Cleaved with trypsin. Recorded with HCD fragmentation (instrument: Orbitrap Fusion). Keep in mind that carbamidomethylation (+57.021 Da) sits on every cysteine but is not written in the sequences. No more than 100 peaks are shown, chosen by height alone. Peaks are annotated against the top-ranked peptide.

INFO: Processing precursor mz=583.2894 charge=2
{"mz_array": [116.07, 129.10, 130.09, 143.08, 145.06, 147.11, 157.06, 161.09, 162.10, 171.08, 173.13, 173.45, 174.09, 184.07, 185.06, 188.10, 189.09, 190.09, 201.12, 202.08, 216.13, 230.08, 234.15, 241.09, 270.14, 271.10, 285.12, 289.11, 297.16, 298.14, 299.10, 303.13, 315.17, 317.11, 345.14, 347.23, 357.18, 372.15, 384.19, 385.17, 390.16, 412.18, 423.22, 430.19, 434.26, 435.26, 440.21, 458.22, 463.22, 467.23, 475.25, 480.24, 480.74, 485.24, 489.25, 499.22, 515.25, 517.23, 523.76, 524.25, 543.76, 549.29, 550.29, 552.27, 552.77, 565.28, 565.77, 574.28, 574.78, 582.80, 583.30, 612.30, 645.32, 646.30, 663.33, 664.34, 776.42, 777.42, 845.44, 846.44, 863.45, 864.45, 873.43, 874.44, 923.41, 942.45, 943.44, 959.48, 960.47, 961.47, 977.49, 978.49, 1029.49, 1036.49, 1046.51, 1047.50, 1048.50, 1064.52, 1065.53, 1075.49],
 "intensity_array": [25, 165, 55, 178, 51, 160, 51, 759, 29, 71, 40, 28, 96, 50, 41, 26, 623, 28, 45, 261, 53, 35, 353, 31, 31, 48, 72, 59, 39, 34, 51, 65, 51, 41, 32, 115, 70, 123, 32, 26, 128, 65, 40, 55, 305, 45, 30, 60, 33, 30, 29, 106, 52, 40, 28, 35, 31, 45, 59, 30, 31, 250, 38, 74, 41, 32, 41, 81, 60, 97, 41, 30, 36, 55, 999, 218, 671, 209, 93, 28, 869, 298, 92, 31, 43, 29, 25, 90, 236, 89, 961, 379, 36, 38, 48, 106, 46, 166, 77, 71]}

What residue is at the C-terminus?
Lysine, K.

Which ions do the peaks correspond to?
129.10 -> y(1)-H2O; 130.09 -> y(1)-NH3; 147.11 -> y(1); 161.09 -> a(2); 162.10 -> a(2) iso1; 171.08 -> b(2)-H2O; 173.13 -> int(SL-CO); 174.09 -> int(SN-CO); 184.07 -> int(SN-H2O); 189.09 -> b(2); 190.09 -> b(2) iso1; 201.12 -> int(SL); 202.08 -> int(SN); 216.13 -> y(2)-H2O; 230.08 -> int(ND); 234.15 -> y(2); 271.10 -> int(SNS-H2O); 285.12 -> b(3)-H2O; 289.11 -> int(SNS); 297.16 -> int(NSL-H2O); 299.10 -> int(NDS-H2O); 303.13 -> b(3); 315.17 -> int(NSL); 317.11 -> int(NDS); 347.23 -> y(3); 372.15 -> b(4)-H2O; 390.16 -> b(4); 423.22 -> y(8)-H2O(2+); 430.19 -> int(SLND); 434.26 -> y(4); 435.26 -> y(4) iso1; 480.24 -> y(9)-H2O(2+); 480.74 -> y(9)-NH3(2+); 485.24 -> b(5)-H2O; 489.25 -> y(9)(2+); 523.76 -> y(10)-H2O(2+); 524.25 -> y(10)-NH3(2+); 549.29 -> y(5); 550.29 -> y(5) iso1; 574.28 -> p-H2O(2+); 574.78 -> p-H2O(2+) iso1; 645.32 -> y(6)-H2O; 646.30 -> y(6)-NH3; 663.33 -> y(6); 664.34 -> y(6) iso1; 776.42 -> y(7); 777.42 -> y(7) iso1; 845.44 -> y(8)-H2O; 846.44 -> y(8)-H2O iso1; 863.45 -> y(8); 864.45 -> y(8) iso1; 959.48 -> y(9)-H2O; 960.47 -> y(9)-NH3; 961.47 -> y(9)-NH3 iso1; 977.49 -> y(9); 978.49 -> y(9) iso1; 1046.51 -> y(10)-H2O; 1047.50 -> y(10)-NH3; 1048.50 -> y(10)-NH3 iso1; 1064.52 -> y(10); 1065.53 -> y(10) iso1

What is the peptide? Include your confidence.
TSNSLNDSLSK
Assignment confidence: firm, 99%

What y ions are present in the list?
y1, y2, y3, y4, y5, y6, y7, y8, y9 and y10.

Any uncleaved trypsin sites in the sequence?
No, none.

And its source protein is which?
Flagellin (SMUL_3194, A0AA86AP01, Sulfurospirillum multivorans), residues 21 to 31.

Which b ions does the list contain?
b2, b3 and b4.